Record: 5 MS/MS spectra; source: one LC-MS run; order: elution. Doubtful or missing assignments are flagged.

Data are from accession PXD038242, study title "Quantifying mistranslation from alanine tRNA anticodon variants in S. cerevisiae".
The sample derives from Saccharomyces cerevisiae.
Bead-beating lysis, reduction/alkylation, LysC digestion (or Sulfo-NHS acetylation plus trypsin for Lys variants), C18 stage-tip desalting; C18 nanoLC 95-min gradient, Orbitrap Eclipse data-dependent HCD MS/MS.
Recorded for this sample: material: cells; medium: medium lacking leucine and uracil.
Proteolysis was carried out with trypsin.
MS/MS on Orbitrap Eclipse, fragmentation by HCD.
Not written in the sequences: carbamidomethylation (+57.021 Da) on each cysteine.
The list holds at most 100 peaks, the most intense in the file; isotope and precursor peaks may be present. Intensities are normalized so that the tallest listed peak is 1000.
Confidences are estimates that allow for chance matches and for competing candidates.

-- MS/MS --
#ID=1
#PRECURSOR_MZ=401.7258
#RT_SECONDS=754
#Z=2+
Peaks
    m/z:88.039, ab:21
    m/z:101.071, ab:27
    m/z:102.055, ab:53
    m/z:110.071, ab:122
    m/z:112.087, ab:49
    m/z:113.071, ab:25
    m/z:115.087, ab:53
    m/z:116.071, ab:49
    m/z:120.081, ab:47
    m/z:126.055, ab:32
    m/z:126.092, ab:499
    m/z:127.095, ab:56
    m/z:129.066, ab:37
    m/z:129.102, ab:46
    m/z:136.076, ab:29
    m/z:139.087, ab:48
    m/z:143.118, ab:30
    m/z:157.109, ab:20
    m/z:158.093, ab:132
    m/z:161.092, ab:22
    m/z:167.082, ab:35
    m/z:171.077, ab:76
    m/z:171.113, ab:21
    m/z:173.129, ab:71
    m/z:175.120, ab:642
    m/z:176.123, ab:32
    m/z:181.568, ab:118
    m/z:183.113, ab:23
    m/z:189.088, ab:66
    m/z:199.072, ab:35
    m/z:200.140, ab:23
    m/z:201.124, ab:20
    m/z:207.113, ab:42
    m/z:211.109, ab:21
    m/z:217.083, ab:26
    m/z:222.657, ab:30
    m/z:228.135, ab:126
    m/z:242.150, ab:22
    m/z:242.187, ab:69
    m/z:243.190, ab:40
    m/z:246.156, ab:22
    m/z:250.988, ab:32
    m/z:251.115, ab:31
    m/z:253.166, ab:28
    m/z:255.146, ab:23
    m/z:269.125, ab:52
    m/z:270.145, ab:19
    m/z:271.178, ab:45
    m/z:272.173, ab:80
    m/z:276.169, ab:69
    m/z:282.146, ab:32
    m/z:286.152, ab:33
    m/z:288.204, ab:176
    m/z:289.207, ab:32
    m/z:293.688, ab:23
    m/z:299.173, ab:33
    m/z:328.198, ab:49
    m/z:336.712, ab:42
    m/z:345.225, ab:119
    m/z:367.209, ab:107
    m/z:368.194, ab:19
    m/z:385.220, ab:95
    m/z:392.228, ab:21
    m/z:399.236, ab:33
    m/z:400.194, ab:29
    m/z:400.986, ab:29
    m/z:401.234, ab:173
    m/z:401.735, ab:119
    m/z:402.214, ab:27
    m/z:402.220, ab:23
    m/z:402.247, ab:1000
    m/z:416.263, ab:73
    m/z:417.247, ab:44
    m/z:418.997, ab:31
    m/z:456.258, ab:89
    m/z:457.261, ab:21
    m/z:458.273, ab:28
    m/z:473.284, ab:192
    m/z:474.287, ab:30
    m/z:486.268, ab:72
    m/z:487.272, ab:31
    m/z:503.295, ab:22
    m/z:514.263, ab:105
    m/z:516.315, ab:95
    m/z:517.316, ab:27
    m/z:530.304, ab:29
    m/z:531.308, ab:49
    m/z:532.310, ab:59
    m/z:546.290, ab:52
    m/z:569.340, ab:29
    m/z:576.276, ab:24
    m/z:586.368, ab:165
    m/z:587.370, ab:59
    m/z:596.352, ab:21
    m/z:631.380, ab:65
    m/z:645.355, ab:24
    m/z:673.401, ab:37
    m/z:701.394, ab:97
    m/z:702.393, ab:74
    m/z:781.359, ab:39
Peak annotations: Imm-Q 101.07, Imm-R-NH3 112.09, y_1-H2O 157.11, y_1-NH3 158.09, a_2 171.11, y_1 175.12, y_1 isotope 176.12, b_3-H2O 282.15, y_2-NH3 286.15, y_3-NH3 399.24, y_3 416.26, y_4-NH3 486.27, y_4-NH3 isotope 487.27, y_4 503.30, y_6 701.39, y_6 isotope 702.39
Shortlist:
  TPTSLQR (probable)
Precursor error: +3.2 ppm | Bonds covered: 4 of 6 | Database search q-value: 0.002 | Protein: Low glucose sensor SNF3 (SNF3, P10870)

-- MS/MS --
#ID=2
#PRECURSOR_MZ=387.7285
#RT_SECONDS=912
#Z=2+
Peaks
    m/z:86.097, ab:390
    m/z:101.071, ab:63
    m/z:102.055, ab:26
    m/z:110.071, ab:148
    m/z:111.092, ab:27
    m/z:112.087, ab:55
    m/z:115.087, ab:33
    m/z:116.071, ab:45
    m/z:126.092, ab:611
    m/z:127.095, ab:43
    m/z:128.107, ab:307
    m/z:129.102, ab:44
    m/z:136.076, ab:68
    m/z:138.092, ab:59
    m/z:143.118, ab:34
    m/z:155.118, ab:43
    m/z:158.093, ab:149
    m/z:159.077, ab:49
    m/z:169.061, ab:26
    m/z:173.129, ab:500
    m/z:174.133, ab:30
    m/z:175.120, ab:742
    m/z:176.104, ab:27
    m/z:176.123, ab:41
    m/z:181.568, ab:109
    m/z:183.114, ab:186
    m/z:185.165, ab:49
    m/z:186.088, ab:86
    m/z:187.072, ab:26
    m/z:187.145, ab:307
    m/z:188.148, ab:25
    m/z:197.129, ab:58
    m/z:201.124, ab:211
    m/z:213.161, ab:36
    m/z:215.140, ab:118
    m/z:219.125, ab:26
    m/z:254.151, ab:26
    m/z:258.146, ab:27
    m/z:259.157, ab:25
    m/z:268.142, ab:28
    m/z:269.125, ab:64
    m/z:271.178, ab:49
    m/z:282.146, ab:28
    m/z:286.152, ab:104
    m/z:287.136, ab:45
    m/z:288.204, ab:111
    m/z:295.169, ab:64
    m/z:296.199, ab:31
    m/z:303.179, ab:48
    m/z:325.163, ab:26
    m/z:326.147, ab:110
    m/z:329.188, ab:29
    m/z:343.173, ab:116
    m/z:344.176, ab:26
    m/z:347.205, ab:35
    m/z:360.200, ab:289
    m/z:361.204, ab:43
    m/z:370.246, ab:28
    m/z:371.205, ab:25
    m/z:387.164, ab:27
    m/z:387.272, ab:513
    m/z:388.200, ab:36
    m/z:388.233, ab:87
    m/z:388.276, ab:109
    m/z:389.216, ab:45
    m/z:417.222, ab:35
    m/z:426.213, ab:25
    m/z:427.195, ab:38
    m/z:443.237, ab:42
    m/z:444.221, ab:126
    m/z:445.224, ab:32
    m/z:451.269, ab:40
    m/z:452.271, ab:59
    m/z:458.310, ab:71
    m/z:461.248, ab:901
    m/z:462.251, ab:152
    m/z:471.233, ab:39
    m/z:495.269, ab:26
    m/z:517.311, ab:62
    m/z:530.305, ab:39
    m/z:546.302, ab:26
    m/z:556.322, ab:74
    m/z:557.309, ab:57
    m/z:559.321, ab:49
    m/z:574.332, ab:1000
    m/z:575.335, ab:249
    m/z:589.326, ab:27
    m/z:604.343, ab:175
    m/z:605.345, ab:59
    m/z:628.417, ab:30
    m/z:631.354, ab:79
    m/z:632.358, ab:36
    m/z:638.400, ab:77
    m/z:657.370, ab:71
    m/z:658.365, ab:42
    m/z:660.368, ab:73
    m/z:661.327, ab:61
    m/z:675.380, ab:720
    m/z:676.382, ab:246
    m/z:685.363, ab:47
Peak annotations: Imm-L/I 86.10, Imm-Q 101.07, Imm-R-NH3 112.09, y_1-NH3 158.09, internal TG 159.08, a_2 173.13, a_2 isotope 174.13, y_1 175.12, y_1 isotope 176.12, b_2-H2O 183.11, internal GQ 186.09, internal TL-CO 187.15, internal TL-CO isotope 188.15, internal TL-H2O 197.13, b_2 201.12, internal TL 215.14, internal TGQ-H2O 269.13, y_2-NH3 286.15, internal TGQ 287.14, b_3-H2O 296.20, y_2 303.18, y_6-H2O(2+) 329.19, y_3-NH3 343.17, y_3-NH3 isotope 344.18, y_3 360.20, y_3 isotope 361.20, y_4-H2O 443.24, y_4-NH3 444.22, y_4-NH3 isotope 445.22, y_4 461.25, y_4 isotope 462.25, y_5-H2O 556.32, y_5-NH3 557.31, y_5 574.33, y_5 isotope 575.34, y_6-H2O 657.37, y_6 675.38, y_6 isotope 676.38
Shortlist:
  VTLTGQR (probable)
Precursor error: +3.7 ppm | Bonds covered: 6 of 6 | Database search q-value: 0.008 | Protein: Nucleolar protein NET1 (NET1, P47035)

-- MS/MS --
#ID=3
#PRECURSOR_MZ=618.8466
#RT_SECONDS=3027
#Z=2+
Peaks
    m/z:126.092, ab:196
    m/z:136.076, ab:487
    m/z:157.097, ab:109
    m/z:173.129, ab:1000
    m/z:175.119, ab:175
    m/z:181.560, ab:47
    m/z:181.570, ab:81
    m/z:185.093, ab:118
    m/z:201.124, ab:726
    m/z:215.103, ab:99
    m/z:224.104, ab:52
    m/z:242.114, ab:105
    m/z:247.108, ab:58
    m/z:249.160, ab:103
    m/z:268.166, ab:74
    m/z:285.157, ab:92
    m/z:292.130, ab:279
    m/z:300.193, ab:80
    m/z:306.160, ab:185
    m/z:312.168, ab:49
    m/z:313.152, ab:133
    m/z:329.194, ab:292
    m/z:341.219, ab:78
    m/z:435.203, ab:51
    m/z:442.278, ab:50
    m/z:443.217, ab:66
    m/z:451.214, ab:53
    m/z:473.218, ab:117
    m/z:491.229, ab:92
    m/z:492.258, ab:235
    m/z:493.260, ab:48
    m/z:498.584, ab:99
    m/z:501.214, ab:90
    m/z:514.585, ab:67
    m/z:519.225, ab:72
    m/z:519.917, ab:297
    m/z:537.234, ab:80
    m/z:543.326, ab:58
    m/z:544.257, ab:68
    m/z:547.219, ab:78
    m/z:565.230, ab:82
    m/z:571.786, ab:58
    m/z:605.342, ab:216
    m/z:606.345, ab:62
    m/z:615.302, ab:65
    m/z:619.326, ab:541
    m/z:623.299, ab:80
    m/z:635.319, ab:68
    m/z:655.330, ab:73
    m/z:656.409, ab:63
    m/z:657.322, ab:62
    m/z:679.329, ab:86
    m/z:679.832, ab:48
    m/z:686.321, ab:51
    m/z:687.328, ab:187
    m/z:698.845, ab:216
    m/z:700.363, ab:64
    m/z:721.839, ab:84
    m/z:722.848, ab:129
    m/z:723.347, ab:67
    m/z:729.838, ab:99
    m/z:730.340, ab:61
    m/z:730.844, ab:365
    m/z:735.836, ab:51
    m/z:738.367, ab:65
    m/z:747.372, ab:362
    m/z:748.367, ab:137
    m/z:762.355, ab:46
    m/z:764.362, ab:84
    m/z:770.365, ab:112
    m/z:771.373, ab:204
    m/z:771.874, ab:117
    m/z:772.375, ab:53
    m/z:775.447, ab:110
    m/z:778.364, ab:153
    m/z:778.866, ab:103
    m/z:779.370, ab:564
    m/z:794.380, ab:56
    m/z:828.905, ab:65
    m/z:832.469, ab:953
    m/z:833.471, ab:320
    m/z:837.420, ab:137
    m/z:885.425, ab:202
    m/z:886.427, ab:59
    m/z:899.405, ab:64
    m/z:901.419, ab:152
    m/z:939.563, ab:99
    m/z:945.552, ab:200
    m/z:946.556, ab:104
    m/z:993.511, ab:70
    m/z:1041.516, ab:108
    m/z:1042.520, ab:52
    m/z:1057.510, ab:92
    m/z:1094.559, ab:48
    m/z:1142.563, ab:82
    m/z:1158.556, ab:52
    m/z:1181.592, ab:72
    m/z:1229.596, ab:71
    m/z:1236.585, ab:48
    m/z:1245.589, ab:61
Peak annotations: Imm-K(ac)-NH3 126.09, Imm-Y 136.08, y_1 175.12, b_3 292.13, y_3-NH3 312.17, y_3 329.19, internal IGK(ac) 341.22, y_4 492.26, y_4 isotope 493.26, y_5 605.34, y_5 isotope 606.35, y_6 775.45, y_7 832.47, y_7 isotope 833.47, y_8 945.55, y_8 isotope 946.56
Shortlist:
  GAYIGK(ac)LYPGR (probable)
Precursor error: +10.0 ppm | Bonds covered: 7 of 10 | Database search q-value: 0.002 | Protein: GTP cyclohydrolase-2 (RIB1, P38066)

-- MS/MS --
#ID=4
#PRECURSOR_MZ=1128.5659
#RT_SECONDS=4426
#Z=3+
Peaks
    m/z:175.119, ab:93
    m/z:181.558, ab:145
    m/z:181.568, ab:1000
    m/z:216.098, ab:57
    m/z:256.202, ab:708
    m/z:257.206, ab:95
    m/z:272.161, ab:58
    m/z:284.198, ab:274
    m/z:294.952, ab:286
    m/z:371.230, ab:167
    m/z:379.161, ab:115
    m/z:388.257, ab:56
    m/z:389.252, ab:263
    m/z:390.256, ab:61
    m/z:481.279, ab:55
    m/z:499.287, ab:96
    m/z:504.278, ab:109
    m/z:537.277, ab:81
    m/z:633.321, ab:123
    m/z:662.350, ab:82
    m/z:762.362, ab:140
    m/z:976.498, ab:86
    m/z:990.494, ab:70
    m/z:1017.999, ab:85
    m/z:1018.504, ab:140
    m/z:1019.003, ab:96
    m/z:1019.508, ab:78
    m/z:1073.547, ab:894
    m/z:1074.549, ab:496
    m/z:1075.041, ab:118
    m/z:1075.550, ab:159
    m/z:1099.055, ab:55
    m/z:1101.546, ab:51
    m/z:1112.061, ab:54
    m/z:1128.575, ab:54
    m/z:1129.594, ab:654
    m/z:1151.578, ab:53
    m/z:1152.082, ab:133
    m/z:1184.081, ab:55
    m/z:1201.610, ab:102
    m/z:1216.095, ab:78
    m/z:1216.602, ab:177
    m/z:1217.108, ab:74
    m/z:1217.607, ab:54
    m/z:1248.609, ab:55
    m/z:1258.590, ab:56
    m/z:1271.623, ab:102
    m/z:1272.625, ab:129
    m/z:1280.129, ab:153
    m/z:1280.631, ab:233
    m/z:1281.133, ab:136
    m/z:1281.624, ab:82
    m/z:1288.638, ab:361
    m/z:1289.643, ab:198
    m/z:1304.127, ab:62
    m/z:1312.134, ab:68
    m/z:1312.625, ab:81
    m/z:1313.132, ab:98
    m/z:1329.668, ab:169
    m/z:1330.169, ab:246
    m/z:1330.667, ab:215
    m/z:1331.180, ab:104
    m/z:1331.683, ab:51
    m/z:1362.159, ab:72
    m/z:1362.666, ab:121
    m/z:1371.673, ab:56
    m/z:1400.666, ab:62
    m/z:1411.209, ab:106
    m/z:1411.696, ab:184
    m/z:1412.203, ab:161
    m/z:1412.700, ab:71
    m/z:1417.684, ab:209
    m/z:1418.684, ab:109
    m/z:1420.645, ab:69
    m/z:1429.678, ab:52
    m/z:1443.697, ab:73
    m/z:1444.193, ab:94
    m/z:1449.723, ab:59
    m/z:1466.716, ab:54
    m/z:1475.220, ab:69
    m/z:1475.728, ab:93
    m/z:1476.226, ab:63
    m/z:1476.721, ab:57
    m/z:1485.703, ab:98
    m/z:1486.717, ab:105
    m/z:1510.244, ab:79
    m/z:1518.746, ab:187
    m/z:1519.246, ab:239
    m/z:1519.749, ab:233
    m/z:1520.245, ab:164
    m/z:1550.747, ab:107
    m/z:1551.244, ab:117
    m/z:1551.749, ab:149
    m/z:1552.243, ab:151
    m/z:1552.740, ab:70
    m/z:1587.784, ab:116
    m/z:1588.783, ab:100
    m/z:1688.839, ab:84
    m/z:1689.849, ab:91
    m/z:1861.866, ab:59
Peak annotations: no ion series assigned
Shortlist: no peptide assigned

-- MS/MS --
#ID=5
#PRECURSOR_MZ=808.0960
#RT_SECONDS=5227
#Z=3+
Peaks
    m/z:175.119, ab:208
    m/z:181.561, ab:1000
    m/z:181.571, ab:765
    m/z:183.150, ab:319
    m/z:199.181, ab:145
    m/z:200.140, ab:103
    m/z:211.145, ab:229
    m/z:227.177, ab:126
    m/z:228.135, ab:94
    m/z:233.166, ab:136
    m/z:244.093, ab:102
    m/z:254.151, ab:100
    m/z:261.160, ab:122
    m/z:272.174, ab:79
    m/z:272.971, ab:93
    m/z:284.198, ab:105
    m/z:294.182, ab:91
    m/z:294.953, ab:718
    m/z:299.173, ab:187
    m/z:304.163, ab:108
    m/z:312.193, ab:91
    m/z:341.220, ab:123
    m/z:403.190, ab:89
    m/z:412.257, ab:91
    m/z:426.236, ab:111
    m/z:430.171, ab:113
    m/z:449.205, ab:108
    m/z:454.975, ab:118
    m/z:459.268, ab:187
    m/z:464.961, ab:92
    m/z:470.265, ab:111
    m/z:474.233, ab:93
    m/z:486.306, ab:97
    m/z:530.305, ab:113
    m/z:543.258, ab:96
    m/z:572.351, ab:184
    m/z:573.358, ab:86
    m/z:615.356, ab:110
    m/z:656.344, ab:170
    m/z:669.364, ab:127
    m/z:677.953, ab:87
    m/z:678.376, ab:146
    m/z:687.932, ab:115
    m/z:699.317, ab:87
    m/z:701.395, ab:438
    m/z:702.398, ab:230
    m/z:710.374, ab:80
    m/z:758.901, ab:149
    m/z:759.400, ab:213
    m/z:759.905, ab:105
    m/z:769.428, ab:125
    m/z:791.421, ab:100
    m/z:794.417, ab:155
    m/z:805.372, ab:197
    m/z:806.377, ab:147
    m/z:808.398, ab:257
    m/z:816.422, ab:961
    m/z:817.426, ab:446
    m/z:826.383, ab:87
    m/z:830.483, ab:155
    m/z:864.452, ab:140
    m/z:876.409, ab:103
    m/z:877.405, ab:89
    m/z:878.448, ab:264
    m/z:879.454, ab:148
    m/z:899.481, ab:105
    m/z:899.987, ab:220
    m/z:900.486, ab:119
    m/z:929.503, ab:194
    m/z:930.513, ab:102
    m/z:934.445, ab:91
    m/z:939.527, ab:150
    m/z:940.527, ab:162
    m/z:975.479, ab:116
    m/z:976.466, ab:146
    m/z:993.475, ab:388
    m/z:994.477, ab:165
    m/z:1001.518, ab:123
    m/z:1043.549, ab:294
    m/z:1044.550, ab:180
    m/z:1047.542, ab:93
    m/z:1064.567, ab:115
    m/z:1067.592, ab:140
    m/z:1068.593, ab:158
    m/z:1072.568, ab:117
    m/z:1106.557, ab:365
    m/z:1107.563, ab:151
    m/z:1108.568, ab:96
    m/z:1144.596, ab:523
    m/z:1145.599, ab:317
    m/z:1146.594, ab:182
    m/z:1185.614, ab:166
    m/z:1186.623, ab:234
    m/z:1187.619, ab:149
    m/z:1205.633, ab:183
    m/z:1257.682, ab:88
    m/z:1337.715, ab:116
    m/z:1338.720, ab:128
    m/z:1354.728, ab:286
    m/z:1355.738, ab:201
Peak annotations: y_1 175.12, a_2 233.17, b_2 261.16, internal ILG 284.20, y_4 530.31, b_6-H2O 615.36, y_6 791.42, b_15(2+) 816.42, b_16-H2O(2+) 864.45, y_7 878.45, y_7 isotope 879.45, b_9 934.45, y_8-H2O 975.48, y_8-NH3 976.47, y_8 993.48, y_8 isotope 994.48, b_10 1047.54, y_19-H2O(2+) 1072.57, y_9 1106.56, y_9 isotope 1107.56, y_9 2nd isotope 1108.57, y_10 1205.63
Shortlist:
  FILGTTEGDIK(ac)VLDSNFNLQR (secure)
Precursor error: +5.0 ppm | Bonds covered: 10 of 20 | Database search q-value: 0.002 | Protein: 26S proteasome regulatory subunit RPN14 (RPN14, P53196)